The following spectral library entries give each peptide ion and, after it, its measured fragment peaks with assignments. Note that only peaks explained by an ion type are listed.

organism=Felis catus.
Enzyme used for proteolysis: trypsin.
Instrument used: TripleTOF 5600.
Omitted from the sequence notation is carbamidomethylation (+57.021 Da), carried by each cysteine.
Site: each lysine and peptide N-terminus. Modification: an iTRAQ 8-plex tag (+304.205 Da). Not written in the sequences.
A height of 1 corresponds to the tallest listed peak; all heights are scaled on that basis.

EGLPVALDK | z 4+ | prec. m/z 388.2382
<peaks>
604.363   0.33 [b3]
576.374   0.21 [a3]
566.355   0.19 [y2]
491.271   1.00 [b2]
451.325   0.44 [y1]
434.254   0.42 [b1]
268.167   0.29 [int(GLP)]
</peaks>
Confidence: 0.98